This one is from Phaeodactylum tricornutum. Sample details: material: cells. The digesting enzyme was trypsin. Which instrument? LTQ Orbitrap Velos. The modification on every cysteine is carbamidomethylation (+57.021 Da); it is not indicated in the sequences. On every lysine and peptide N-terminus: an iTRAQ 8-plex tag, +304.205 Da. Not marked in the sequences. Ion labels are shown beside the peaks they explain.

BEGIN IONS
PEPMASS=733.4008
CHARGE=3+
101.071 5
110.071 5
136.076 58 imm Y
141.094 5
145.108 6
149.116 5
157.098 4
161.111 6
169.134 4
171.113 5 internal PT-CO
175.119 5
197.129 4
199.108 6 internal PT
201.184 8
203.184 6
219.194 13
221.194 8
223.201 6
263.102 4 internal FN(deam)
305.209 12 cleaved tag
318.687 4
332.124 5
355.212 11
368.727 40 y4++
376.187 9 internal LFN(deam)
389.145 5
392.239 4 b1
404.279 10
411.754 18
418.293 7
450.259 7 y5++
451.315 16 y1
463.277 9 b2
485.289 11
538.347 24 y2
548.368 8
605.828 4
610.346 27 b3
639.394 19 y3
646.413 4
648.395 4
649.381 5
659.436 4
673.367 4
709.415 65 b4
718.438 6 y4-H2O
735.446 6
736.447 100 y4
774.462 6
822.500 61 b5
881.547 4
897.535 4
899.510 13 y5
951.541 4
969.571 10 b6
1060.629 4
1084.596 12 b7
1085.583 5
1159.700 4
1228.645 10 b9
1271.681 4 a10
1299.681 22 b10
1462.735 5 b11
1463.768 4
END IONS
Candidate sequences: {"SAFVLFN(deam)SGAYPTSK": "firm, 99%"}
Mass error: -3.4 ppm | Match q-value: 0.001 | Protein: Photosystem II Psb31 protein domain-containing protein (PTTT1_LOCUS8987, A0A8J9SXJ5) | Protein positions: 73-87 | Protein's organism: Phaeodactylum tricornutum | Order taken from the database: S8-G9